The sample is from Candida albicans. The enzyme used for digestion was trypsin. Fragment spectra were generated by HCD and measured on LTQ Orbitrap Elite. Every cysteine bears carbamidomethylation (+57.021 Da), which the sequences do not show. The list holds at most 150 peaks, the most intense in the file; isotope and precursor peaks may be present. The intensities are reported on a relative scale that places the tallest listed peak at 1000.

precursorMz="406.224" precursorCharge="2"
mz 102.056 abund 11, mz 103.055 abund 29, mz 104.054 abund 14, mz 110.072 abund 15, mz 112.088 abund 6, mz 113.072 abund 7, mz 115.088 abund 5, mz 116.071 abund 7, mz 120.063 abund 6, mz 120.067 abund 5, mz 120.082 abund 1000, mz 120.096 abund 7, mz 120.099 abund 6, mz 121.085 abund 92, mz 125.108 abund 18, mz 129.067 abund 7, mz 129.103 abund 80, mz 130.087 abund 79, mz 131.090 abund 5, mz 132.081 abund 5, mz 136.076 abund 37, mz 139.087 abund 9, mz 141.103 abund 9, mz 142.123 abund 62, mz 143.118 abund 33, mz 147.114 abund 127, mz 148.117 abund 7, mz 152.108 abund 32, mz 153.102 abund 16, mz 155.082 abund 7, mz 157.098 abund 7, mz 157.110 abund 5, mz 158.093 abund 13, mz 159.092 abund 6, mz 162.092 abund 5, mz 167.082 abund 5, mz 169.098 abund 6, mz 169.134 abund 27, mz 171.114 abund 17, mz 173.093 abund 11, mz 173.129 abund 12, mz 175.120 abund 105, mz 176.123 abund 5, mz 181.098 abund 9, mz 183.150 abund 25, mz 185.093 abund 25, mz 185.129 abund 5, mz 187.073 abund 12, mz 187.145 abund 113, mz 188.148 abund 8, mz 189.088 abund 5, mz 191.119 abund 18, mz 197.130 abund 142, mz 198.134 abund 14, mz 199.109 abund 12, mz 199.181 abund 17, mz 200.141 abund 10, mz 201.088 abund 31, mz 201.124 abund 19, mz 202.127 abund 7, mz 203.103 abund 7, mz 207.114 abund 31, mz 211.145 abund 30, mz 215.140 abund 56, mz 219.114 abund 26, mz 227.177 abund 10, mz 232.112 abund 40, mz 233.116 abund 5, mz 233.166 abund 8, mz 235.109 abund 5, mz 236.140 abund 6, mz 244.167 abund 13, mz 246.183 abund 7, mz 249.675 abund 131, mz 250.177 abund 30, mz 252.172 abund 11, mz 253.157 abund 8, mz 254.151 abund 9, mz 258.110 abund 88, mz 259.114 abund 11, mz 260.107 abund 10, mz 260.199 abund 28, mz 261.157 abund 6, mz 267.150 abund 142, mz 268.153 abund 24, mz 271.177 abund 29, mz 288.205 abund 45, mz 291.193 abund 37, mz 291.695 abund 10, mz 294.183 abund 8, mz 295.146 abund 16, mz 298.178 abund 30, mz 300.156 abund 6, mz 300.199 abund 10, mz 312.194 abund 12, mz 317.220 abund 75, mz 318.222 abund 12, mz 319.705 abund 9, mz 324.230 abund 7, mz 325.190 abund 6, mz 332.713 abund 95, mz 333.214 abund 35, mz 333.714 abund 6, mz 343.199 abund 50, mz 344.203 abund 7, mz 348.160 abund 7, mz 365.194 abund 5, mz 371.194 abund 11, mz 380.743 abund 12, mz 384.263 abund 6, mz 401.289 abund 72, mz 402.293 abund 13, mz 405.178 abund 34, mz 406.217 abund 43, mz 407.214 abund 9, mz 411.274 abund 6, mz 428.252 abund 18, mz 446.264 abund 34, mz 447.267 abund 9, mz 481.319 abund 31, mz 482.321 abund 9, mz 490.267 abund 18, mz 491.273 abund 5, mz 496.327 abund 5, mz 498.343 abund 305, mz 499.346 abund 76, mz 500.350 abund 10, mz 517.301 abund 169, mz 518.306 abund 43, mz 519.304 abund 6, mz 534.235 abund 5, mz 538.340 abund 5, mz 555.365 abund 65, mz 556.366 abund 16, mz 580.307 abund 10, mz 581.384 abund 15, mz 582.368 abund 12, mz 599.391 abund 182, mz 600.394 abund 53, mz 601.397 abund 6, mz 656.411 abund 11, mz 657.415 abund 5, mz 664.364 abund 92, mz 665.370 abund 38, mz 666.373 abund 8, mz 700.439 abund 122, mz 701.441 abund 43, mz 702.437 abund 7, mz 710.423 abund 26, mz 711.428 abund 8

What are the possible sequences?
FFAEGIK, probability 99%

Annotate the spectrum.
147.114 (y1), 260.199 (y2), 317.220 (y3), 446.264 (y4), 517.301 (y5), 664.364 (y6), 295.146 (b2), 129.103 (y1-H2O), 130.087 (y1-NH3), 428.252 (y4-H2O), 534.235 (b5-H2O), 267.150 (a2), 143.118 (internal-GI-CO), 171.114 (internal-GI), 173.093 (internal-AE-CO), 187.073 (internal-EG), 191.119 (internal-FA-CO), 201.088 (internal-AE), 219.114 (internal-FA), 258.110 (internal-AEG), 300.156 (internal-EGI), 348.160 (internal-FAE), 371.194 (internal-AEGI), 405.178 (internal-FAEG), 102.056 (imm(E)), 120.082 (imm(F)), 121.085 (imm(F) M+1), 131.090 (y1-NH3 M+1), 148.117 (y1 M+1), 259.114 (internal-AEG M+1), 268.153 (a2 M+1), 318.222 (y3 M+1), 447.267 (y4 M+1), 518.306 (y5 M+1), 665.370 (y6 M+1), 666.373 (y6 M+2)

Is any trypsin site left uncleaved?
None present.

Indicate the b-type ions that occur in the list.
b2.

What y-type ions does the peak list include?
y1, y2, y3, y4, y5 and y6.